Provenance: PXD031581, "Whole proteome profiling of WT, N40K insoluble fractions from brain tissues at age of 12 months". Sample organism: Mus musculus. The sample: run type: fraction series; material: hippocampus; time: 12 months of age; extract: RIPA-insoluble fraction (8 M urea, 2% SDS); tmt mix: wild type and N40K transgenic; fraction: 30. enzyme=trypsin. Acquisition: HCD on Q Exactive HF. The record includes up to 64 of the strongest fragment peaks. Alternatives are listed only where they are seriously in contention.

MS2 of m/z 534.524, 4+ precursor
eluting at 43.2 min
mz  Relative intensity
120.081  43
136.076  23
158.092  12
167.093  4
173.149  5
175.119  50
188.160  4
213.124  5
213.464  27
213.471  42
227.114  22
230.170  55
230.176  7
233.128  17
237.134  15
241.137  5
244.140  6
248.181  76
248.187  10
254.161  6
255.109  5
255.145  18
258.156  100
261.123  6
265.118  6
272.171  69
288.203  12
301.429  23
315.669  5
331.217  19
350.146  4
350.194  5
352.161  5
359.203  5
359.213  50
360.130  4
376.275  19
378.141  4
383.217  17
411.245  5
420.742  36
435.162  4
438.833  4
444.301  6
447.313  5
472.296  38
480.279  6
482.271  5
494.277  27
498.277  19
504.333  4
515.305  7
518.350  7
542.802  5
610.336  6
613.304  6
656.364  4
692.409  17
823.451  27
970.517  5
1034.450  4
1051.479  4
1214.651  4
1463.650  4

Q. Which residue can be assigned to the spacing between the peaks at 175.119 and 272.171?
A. The spacing of 97.052 matches proline (P), whose residue mass is 97.053.

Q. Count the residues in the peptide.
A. 15 amino acid residues.

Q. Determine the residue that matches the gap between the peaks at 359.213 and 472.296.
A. The gap amounts to 113.083; the matching residue is leucine or isoleucine (L/I) at residue mass 113.084.

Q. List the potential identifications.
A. (+229.16)-ELPRDFPYEEDSRPR
Confidence in the match: 99%
Other contenders: none

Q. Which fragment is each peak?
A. 120.081 [F immonium] | 136.076 [Y immonium] | 158.092 [y1-NH3] | 175.119 [y1] | 230.170 [intact tag] | 233.128 [int PY-CO] | 244.140 [int SR] | 254.161 [y2-H2O] | 255.145 [y2-NH3] | 258.156 [y4^2] | 261.123 [int PY] | 272.171 [y2] | 315.669 [y5^2] | 331.217 [a1] | 359.213 [b1] | 411.245 [y3-NH3] | 420.742 [b5^2] | 444.301 [a2] | 472.296 [b2] | 482.271 [int LPRD] | 494.277 [b6^2] | 498.277 [y4-NH3] | 515.305 [y4] | 542.802 [b7^2] | 613.304 [y5-NH3] | 823.451 [b5-NH3] | 970.517 [b6-NH3] | 1034.450 [y8-NH3] | 1051.479 [y8]

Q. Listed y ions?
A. y1, y2, y4, y5 and y8.